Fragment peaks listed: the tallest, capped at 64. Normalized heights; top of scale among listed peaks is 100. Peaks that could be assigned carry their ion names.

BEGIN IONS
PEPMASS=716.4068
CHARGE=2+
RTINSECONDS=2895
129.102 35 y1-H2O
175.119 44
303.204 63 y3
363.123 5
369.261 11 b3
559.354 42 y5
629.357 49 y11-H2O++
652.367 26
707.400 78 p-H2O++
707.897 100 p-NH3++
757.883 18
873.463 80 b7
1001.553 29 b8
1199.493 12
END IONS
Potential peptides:
1) RIVFNQDKQGVK (probable)
Modified residues: none
Chemical formula: C63H106N20O18
Error: -0.2 ppm
Intensity explained: 82%
Bonds covered: 4 of 11
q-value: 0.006
Species: Pseudomonas putida
Neutral mass: 1430.799 Da

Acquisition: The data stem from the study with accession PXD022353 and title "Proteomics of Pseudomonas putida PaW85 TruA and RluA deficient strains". The sample was sourced from Pseudomonas putida KT2440. Sample details: strain: PaW85 (KT2440 isogenic); material: whole cells; genotype: truA deletion; medium: M9 glucose + casamino acids; time: mid-log phase. Protease for the digest: trypsin. Measured on LTQ Orbitrap XL.